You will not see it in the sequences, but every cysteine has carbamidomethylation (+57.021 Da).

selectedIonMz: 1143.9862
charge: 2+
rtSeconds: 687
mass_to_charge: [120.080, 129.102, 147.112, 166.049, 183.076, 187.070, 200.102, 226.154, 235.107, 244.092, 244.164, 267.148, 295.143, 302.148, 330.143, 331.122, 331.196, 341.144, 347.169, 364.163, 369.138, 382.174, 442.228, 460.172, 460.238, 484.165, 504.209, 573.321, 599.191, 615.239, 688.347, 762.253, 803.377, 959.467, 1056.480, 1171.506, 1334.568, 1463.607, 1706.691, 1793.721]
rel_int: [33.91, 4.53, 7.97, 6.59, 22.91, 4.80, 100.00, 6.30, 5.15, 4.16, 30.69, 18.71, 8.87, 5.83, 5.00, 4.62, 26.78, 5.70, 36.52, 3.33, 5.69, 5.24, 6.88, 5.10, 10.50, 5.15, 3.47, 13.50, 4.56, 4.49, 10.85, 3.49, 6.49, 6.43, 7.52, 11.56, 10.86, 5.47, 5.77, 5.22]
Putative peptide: AQFFSGGEEYDN[Ammonia-loss]GVDDIESPK (leaning)
Peak assignments: immonium F 120.080, y1-H2O 129.102, y1 147.112, b2-NH3 183.076, internal-GE 187.070, b2 200.102, y2-H2O 226.154, internal-FS 235.107, internal-GGE 244.092, y2 244.164, internal-FF-CO 267.148, internal-FF 295.143, b3-NH3 330.143, internal-SGGE 331.122, y3 331.196, b3 347.169, internal-FFS-H2O 364.163, internal-DN[Ammonia-loss]GV 369.138, internal-FFS 382.174, y4-H2O 442.228, y4 460.238, y5 573.321, y6 688.347, y7 803.377, y9 959.467, y10 1056.480, y11 1171.506, y12 1334.568, y13 1463.607, y16 1706.691, y17 1793.721

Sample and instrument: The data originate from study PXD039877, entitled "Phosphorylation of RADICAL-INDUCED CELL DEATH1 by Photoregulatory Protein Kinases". The analysed material came from Arabidopsis thaliana. The sample: material: recombinant GST-RCD1 protein; treatment: in vitro kinase assay with GST-PPK1; extract: TiO2 phosphopeptide enrichment. Enzyme: trypsin. Fragmentation by HCD; spectra measured on Q Exactive HF.